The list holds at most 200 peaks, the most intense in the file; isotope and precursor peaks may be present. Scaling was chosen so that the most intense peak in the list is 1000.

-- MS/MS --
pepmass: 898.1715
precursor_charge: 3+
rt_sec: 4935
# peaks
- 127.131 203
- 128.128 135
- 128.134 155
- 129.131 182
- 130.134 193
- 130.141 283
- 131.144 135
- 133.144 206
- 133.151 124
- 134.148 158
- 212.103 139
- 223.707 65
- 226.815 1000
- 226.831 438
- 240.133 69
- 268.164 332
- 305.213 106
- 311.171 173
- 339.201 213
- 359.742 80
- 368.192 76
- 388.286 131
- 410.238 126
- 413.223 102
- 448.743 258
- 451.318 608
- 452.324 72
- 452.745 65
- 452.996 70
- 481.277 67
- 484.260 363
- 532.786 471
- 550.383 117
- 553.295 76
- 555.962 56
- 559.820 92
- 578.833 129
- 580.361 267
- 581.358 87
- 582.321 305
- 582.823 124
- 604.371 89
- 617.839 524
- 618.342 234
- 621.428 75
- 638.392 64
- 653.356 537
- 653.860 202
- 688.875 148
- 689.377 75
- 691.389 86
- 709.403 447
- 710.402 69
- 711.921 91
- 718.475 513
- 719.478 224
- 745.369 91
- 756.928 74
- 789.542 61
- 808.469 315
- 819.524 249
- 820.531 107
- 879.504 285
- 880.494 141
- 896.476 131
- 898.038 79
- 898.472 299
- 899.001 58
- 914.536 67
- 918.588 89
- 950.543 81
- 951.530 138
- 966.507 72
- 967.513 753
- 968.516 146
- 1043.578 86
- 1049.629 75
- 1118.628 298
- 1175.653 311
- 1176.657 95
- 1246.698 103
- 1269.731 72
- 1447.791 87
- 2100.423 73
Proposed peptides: {"GNK[+304.2071]PNVELIQDMMVTPAVK[+304.2071]": "99%"}
Modifications: a TMTpro tag on K3 and a TMTpro tag on K19
Error: -0.8 ppm
Intensity explained: 35%
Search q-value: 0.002
Protein match: Cytochrome c domain-containing protein (Bd1611, Q6MML6)
Residues: 28-46
Observed mass: 2691.493 Da
Residues the ladder does not order: G1-K3, P4-V6, Q10-D11
Fragment matches:
- 127.131: tag reporter
- 128.128: tag reporter
- 128.134: tag reporter
- 129.131: tag reporter
- 130.134: tag reporter
- 130.141: tag reporter
- 131.144: tag reporter
- 133.144: tag reporter
- 133.151: tag reporter
- 134.148: tag reporter
- 268.164: internal PAV
- 305.213: cleaved tag
- 311.171: internal PNV
- 359.742: y4²⁺
- 451.318: y1
- 452.324: y1 M+1
- 550.383: y2
- 553.295: internal PNVEL
- 578.833: b8²⁺
- 582.321: y8-NH3²⁺
- 582.823: y8-NH3²⁺ M+1
- 604.371: b3
- 621.428: y3
- 718.475: y4
- 719.478: y4 M+1
- 756.928: b11²⁺
- 819.524: y5
- 820.531: y5 M+1
- 914.536: b6
- 918.588: y6
- 1043.578: b7
- 1049.629: y7
- 1269.731: b9

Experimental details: Proteolysis: trypsin. The instrument was Orbitrap Fusion Lumos.